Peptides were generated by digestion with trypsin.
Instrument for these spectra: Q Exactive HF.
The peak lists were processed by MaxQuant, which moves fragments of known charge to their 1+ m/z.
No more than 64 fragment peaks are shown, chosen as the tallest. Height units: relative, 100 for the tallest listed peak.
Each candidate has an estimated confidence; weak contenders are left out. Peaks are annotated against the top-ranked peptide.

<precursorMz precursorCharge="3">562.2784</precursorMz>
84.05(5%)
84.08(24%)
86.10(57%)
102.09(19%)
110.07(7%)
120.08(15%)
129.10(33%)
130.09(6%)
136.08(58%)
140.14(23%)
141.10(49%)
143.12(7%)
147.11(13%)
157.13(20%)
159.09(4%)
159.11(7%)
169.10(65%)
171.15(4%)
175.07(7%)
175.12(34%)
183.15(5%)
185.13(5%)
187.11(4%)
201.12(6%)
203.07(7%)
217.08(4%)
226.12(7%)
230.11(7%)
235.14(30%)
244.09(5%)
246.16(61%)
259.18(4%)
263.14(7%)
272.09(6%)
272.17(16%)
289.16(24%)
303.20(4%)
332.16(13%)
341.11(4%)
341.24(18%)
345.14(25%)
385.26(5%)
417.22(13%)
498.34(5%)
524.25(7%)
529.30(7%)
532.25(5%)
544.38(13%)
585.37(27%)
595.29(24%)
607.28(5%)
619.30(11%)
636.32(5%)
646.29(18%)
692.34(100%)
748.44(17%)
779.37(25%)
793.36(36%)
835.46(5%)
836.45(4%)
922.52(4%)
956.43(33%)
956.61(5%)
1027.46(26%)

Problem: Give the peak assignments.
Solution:
84.05	immonium Q-NH3
86.10	immonium L/I
136.08	immonium Y
175.12	y1
235.14	a2
246.16	y2
263.14	b2
332.16	int(PAY)
345.14	int(TQD)
524.25	y4
595.29	y5
607.28	b5
692.34	y6
779.37	y7

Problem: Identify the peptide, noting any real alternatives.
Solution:
#1 YVTQDLSVSPAYDAR 99%

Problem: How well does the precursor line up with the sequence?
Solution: Error in ppm: +1.8 (calculated m/z 562.2774).

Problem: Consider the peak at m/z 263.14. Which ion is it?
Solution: m/z 263.14 is assigned as b2, that is, the first 2 residues (YV), charge 1+.